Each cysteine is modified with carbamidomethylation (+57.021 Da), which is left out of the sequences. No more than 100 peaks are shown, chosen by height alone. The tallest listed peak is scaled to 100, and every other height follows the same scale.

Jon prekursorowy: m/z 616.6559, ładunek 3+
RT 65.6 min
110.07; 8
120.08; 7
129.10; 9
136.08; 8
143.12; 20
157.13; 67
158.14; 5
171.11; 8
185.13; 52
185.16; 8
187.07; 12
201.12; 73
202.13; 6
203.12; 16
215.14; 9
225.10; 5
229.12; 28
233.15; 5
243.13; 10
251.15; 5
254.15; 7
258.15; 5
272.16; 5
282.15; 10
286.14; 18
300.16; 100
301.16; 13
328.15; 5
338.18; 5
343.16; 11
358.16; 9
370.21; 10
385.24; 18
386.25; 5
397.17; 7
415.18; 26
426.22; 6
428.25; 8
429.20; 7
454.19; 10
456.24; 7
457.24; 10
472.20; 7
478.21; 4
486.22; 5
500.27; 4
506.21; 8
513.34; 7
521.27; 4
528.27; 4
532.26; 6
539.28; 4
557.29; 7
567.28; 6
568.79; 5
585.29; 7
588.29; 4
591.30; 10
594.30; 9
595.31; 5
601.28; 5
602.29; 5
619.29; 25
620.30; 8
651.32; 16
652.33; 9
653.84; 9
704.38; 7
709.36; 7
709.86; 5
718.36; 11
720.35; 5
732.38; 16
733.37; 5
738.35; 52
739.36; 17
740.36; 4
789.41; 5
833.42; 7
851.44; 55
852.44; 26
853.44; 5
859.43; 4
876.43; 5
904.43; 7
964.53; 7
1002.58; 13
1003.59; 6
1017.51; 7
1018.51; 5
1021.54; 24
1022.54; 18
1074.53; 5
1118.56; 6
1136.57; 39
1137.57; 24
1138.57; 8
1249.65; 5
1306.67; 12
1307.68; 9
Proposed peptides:
1. LADIEGIDGIISGHSHLT - firm
Theoretical neutral mass: 1846.9425 Da | Explained intensity: 74% | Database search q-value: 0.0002 | Order not shown by the fragments: L1-A2, L17-T18
Peak assignments: 233.15 is y2, 370.21 is y3, 457.24 is y4, 594.30 is y5, 651.32 is y6, 738.35 is y7, 851.44 is y8, 426.22 is y8++, 964.53 is y9, 1021.54 is y10, 1136.57 is y11, 568.79 is y11++, 1249.65 is y12, 1306.67 is y13, 653.84 is y13++, 718.36 is y14++, 185.13 is b2, 300.16 is b3, 215.14 is y2-H2O, 720.35 is y7-H2O, 833.42 is y8-H2O, 1118.56 is y11-H2O, 709.36 is y14-H2O++, 282.15 is b3-H2O, 157.13 is a2, 272.16 is a3, 143.12 is internal-GI-CO, 171.11 is internal-GI, 187.07 is internal-AD, 201.12 is internal-IS, 225.10 is internal-HS, 229.12 is internal-DI, 243.13 is internal-IE, 251.15 is internal-HL, 258.15 is internal-ISG, 286.14 is internal-GID, 338.18 is internal-SHL, 343.16 is internal-GIDG, 358.16 is internal-DIE, 415.18 is internal-DIEG, 429.20 is internal-ADIE, 110.07 is immonium H, 158.14 is a2 M+1, 202.13 is internal-IS M+1, 301.16 is b3 M+1, 595.31 is y5 M+1, 652.33 is y6 M+1, 709.86 is y14-H2O++ M+1, 739.36 is y7 M+1, 740.36 is y7 M+2, 852.44 is y8 M+1, 853.44 is y8 M+2, 1022.54 is y10 M+1, 1137.57 is y11 M+1, 1138.57 is y11 M+2, 1307.68 is y13 M+1

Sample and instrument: The digest was prepared with trypsin. MS instrument: Orbitrap Exploris 480 | fragmentation: HCD.